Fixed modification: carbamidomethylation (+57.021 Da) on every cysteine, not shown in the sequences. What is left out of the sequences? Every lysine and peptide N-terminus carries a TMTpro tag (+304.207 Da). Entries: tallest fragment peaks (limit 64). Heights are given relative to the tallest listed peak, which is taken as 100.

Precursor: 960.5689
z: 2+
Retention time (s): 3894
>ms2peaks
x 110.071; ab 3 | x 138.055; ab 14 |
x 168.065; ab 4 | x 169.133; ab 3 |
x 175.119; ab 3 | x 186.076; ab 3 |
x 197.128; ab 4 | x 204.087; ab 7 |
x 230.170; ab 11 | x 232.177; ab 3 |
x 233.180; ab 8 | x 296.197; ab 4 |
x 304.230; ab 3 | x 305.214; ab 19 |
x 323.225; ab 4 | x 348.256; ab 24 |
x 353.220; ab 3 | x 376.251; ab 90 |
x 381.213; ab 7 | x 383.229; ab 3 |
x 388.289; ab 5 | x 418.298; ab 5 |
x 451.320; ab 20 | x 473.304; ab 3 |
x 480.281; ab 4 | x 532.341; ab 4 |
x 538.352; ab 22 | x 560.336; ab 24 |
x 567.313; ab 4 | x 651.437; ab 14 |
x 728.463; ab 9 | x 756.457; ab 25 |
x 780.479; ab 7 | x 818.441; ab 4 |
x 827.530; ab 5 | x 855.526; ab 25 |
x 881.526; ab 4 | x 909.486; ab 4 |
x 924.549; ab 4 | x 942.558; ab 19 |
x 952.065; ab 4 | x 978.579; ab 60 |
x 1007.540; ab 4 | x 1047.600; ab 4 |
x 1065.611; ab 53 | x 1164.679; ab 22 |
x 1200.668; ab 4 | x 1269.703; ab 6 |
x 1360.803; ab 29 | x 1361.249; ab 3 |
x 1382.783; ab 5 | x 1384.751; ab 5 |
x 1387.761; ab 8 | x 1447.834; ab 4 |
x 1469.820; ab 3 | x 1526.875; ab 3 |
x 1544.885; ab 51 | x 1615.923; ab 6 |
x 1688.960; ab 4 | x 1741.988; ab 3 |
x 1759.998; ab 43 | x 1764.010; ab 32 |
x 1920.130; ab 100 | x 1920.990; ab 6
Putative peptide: APSPVVSPTELSK [secure, 99%]
Modifications: only the fixed ones
Formula: C74[13C]14H148N16[15N]4O26
Calculated mass: 1919.1225 Da
Explained intensity: 77%
Bonds covered: 11 of 12
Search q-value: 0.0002
Neutral mass: 1919.123 Da
Order not shown by the fragments: P4-V5
Labelled peaks:
internal PV-CO	169.133
internal PV	197.128
internal PVV	296.197
cleaved tag	305.214
a1	348.256
b1	376.251
internal PSPV	381.213
internal SPVV	383.229
y1	451.320
b2	473.304
internal PSPVV	480.281
a3	532.341
y2	538.352
b3	560.336
internal PSPVVS	567.313
y3	651.437
a5	728.463
b5	756.457
y4	780.479
a6	827.530
b6	855.526
y5	881.526
b7-H2O	924.549
b7	942.558
y6	978.579
y7-H2O	1047.600
y7	1065.611
y8	1164.679
b10	1269.703
y10	1360.803
b11	1382.783
y11	1447.834
b12	1469.820
y12-H2O	1526.875
y12	1544.885
prec	1920.130

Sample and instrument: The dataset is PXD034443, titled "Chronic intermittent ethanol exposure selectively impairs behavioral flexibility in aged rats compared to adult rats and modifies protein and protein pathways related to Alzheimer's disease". Material from Rattus norvegicus was analysed. The enzyme used for digestion was trypsin. MS instrument: Q Exactive HF.